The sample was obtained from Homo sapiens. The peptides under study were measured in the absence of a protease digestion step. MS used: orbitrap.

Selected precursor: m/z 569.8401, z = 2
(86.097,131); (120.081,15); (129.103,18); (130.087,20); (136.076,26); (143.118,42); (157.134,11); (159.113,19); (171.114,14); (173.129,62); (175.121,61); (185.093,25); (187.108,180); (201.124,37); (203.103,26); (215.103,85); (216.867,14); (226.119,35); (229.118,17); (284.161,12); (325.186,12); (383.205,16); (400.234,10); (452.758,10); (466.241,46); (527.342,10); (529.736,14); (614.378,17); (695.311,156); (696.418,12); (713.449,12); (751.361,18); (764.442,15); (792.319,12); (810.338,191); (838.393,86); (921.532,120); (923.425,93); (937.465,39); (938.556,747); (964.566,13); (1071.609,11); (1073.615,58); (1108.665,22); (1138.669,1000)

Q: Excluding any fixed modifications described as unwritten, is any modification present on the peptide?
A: Negative.

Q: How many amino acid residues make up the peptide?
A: Residue count: 10.

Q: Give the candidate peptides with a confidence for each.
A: SIPQVSPVRR (0.98)

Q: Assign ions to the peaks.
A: y1 = 175.12 | y4 = 527.34 | y5 = 614.38 | y6 = 713.45 | y8 = 938.56 | b2 = 201.12 | b9 = 964.57 | y6-NH3 = 696.42 | y8-NH3 = 921.53 | a2 = 173.13 | internal VSP = 284.16 | Imm-L/I = 86.10